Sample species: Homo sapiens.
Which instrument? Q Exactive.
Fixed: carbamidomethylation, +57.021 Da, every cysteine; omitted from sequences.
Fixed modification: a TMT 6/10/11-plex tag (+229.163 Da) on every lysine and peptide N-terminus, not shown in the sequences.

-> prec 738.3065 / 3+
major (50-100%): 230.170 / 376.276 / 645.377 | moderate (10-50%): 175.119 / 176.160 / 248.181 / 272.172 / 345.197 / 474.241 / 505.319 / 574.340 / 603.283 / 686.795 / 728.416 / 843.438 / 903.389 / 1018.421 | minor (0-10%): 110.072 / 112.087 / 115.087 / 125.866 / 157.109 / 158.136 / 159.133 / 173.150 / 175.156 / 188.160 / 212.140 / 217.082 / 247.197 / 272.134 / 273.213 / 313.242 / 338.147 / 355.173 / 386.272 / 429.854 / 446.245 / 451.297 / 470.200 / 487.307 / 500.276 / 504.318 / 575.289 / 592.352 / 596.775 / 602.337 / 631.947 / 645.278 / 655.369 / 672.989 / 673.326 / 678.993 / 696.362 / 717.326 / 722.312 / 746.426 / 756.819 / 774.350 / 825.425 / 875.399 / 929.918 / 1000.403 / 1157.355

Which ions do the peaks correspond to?
376.276  y1+ +K
505.319  y2+ +E
345.197  b1+ +D
474.241  b2+ +E
603.283  b3+ +E
717.326  b4+ +N
774.350  b5+ +G
903.389  b6+ +E
1018.421  b7+ +D
645.278  b9++ +RD
487.307  y2-H2O+
574.340  y3-H3PO4+
645.377  y4-H3PO4+
1000.403  b7-H2O+
686.795  b10-H3PO4++
722.312  b11-H3PO4++
446.245  a2+
575.289  a3+
875.399  a6+
272.134  DR internal
112.087  imm(R-NH3)
230.170  cleaved tag

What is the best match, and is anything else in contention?
1. DEENGEDRDT[Phospho]AS[Phospho]EK	99%

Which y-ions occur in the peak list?
y1 and y2.